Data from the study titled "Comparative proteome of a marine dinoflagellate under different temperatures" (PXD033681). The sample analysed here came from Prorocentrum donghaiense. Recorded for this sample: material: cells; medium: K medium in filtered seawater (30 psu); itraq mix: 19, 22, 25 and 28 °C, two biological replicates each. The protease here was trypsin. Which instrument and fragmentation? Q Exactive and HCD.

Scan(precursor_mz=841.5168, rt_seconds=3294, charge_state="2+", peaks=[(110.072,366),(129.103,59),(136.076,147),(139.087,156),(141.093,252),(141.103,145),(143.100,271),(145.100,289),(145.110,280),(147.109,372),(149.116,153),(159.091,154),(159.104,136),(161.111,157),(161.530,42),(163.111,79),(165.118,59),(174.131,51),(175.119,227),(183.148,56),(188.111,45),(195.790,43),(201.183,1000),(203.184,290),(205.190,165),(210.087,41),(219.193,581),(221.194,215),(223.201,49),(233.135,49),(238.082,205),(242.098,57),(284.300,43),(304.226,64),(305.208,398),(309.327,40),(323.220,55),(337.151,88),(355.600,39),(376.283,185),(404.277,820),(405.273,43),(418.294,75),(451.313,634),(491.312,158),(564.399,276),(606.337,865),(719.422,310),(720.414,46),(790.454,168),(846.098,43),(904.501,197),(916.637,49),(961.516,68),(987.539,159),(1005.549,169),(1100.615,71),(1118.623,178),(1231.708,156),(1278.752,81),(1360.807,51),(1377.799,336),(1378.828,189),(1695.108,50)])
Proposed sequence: [iTRAQ8plex]-VSDIANTLLK[iTRAQ8plex]
Certainty: confident, 99%
Mods: an iTRAQ 8-plex tag on the N-terminus and an iTRAQ 8-plex tag on K10 | Elemental formula: C61[13C]14H132N18[15N]2O22 | Theoretical neutral mass: 1681.0235 Da | Error: -2.7 ppm | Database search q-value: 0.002 | Observed mass: 1681.019 Da | Stretches of unproven order: none
Assigned peaks:
| m/z | ion |
|---|---|
| 451.313 | y1 |
| 564.399 | y2 |
| 1278.752 | y9 |
| 404.277 | b1 |
| 491.312 | b2 |
| 606.337 | b3 |
| 719.422 | b4 |
| 790.454 | b5 |
| 904.501 | b6 |
| 1005.549 | b7 |
| 1118.623 | b8 |
| 1231.708 | b9 |
| 987.539 | b7-18 |
| 1100.615 | b8-18 |
| 376.283 | a1 |
| 305.208 | cleaved tag |